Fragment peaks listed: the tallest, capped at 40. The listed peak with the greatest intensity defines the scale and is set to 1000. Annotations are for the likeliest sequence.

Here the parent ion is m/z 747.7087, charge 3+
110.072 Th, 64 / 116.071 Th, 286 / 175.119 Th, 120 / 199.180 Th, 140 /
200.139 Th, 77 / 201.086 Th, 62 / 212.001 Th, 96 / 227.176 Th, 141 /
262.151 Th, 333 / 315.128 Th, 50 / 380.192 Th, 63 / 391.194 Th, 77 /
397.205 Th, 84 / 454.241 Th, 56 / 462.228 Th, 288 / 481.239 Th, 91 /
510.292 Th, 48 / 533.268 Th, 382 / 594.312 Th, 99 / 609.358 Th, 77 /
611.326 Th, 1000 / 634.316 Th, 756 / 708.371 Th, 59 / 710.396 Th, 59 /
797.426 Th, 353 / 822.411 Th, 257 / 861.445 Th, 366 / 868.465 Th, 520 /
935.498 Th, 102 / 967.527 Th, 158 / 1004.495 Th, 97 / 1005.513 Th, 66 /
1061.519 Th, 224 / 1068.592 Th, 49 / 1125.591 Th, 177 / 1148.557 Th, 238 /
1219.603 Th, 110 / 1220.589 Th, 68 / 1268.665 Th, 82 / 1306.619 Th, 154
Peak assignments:
m/z 110.07: Imm-H
m/z 175.12: y1
m/z 201.09: internal GE[Methyl]
m/z 262.15: y2
m/z 315.13: internal GE[Methyl]N
m/z 380.19: b3
m/z 391.19: y3
m/z 462.23: y4
m/z 481.24: b4
m/z 533.27: y5
m/z 634.32: y6
m/z 708.37: b6
m/z 822.41: b7
m/z 861.45: y8
m/z 935.50: b8
m/z 1004.50: y9
m/z 1005.51: b9-NH3
m/z 1061.52: y10
m/z 1148.56: y11
m/z 1219.60: y12
m/z 1220.59: b12-NH3
m/z 1306.62: y13
Leading candidate: LEHTINNLSASGE[Methyl]NLTAAESR
Est. probability: 90%
Molecular formula: C92H153N29O36 | Calculated mass: 2240.1033 Da | Mass error: +0.4 ppm | Matched intensity: 53% | Bonds covered: 16 of 20 | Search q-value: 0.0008 | From protein: Flagellin (hag, P02968) | Stretches of unproven order: L1-H3, I5-N6, N14-L15

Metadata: Sample origin: Bacillus subtilis subsp. subtilis str. 168. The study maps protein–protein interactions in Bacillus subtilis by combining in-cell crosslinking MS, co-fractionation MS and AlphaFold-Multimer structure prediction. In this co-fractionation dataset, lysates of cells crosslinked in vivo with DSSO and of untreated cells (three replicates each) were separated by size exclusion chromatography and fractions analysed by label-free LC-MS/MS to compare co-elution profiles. Sample conditions: strain: 168. The digesting enzyme was trypsin. Recorded on Q Exactive.